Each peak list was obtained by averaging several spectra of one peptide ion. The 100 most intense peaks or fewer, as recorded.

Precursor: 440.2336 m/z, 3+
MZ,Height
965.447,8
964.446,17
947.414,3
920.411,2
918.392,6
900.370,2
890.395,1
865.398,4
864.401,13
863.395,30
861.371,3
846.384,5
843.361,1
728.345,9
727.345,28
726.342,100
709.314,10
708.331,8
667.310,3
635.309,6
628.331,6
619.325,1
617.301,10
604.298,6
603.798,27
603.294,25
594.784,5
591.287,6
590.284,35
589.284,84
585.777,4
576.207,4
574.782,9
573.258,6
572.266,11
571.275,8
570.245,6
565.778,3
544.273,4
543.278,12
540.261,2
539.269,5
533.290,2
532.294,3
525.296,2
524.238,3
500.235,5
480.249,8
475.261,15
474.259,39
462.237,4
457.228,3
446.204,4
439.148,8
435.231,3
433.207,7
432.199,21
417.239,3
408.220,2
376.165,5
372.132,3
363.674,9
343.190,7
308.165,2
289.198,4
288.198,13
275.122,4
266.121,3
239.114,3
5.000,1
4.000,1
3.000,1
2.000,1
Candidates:
1. LGALTHHN(+0.98)GEIR - 0.99
Theoretical neutral mass: 1317.6789 Da | Matched intensity: 80% | Bond coverage: 10 of 11 | Residues the ladder does not order: I11-R12
Fragment ions: 239.114 internal-TH | 275.122 internal-HH | 288.198 y2 | 289.198 y2 iso1 | 343.190 internal-GALT | 363.674 y6^2+ | 376.165 internal-THH | 417.239 y3 | 432.199 y7^2+ | 439.148 internal-HN(+0.98)GE | 457.228 y4-17 | 474.259 y4 | 475.261 y4 iso1 | 539.269 y9^2+ | 565.778 y10-18^2+ | 571.275 y5-18 | 574.782 y10^2+ | 589.284 y5 | 590.284 y5 iso1 | 591.287 y5 iso2 | 594.784 y11-17^2+ | 603.294 y11^2+ | 603.798 y11^2+ iso1 | 604.298 y11^2+ iso2 | 708.331 y6-18 | 709.314 y6-17 | 726.342 y6 | 727.345 y6 iso1 | 728.345 y6 iso2 | 863.395 y7 | 864.401 y7 iso1 | 865.398 y7 iso2 | 947.414 y8-17 | 964.446 y8 | 965.447 y8 iso1

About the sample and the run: Organism: Zea mays. The experiment used CID for fragmentation.